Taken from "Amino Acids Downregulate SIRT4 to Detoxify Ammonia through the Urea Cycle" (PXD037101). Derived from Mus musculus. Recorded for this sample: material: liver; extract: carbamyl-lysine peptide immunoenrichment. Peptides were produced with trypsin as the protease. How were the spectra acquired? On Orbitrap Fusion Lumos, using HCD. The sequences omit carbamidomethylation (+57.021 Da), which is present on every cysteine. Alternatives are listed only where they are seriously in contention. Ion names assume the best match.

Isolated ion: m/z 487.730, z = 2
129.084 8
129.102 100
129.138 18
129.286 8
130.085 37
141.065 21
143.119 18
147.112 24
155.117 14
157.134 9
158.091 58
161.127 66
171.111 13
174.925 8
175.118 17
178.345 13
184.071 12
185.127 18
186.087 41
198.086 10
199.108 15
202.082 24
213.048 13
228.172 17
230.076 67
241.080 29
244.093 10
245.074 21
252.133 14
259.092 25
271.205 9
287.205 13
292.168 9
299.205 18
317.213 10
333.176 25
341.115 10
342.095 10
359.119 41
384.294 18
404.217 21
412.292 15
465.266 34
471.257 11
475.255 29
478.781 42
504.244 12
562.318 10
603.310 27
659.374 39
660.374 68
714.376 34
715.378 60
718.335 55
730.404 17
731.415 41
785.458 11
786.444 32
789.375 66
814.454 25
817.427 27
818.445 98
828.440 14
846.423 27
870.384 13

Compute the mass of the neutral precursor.
973.445 Da. Working: subtract the proton mass 1.00728 from the m/z, then multiply by 2.

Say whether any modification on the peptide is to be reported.
No, nothing to report.

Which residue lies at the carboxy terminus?
That is lysine (K).

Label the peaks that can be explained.
| m/z | ion |
|---|---|
| 129.102 | y(1)-H2O |
| 789.375 | y(9) |
| 158.091 | a(2) |
| 718.335 | y(8) |
| 186.087 | b(2) |
| 130.085 | y(1)-NH3 |
| 475.255 | y(5) |
| 603.310 | y(7) |
| 333.176 | y(3) |
| 147.112 | y(1) |
| 404.217 | y(4) |
| 244.093 | internal ADG |

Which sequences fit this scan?
NAADGAAAGEK, very strong

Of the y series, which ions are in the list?
y1, y3, y4, y5, y7, y8 and y9.

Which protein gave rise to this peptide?
Amino acid transporter heavy chain SLC3A2 (Slc3a2, P10852), residues 25 to 35.

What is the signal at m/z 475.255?
Peak at m/z 475.255, assigned y(5): the last 5 residues (AAGEK), charge 1+.

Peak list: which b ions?
b2.